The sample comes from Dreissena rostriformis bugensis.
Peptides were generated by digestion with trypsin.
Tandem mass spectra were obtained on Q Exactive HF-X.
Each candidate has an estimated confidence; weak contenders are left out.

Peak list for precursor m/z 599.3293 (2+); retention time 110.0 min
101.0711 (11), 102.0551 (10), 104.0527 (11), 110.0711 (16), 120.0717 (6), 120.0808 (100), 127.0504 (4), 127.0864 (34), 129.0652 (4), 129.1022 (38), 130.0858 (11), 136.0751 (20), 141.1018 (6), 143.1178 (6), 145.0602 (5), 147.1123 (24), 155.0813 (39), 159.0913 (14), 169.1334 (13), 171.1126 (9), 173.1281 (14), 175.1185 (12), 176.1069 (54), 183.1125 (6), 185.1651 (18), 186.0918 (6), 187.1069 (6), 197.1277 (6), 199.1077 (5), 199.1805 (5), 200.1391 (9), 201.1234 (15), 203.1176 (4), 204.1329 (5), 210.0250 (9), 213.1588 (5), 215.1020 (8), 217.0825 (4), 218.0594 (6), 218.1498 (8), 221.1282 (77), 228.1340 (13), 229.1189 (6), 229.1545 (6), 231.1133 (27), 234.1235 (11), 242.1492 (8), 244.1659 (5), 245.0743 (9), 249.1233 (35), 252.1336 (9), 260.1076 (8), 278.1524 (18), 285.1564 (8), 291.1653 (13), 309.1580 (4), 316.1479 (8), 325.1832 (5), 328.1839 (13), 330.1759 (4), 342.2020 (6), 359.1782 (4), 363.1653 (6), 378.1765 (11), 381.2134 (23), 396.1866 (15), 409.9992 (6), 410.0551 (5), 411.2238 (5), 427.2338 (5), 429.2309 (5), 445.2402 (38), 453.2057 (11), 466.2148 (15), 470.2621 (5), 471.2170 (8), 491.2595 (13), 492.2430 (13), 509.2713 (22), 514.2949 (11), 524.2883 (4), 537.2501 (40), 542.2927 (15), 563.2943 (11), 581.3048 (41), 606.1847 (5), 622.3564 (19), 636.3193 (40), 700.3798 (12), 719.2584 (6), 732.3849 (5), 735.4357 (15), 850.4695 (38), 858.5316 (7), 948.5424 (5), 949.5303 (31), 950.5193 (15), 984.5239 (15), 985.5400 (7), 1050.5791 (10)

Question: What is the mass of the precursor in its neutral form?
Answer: 1196.644 Da, from (m/z − 1.00728) × 2.

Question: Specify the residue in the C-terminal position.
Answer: Lysine (K)

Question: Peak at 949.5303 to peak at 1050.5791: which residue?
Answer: gap=101.0488; residue=threonine (T); residue mass=101.0477

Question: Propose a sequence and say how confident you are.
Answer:
#1 FTVDLIQYAK | high, 99%

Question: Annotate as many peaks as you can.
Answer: immonium Q = 101.0711, immonium F = 120.0808, y1-H2O = 129.1022, y1-NH3 = 130.0858, immonium Y = 136.0751, y1 = 147.1123, y2-H2O = 200.1391, y2-NH3 = 201.1234, y2 = 218.1498, a2 = 221.1282, b2-H2O = 231.1133, b2 = 249.1233, TVD internal = 316.1479, VDL internal = 328.1839, b3-H2O = 330.1759, DLI internal = 342.2020, QYA internal = 363.1653, y3 = 381.2134, TVDL internal = 429.2309, DLIQ internal = 470.2621, y4-H2O = 491.2595, y4-NH3 = 492.2430, y4 = 509.2713, y5 = 622.3564, y6 = 735.4357, y7 = 850.4695, y8 = 949.5303, y9 = 1050.5791

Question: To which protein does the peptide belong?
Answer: Perilipin (DPMN_154747, A0A9D4FMM2, Dreissena polymorpha), residues 240 to 249.

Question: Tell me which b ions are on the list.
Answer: b2.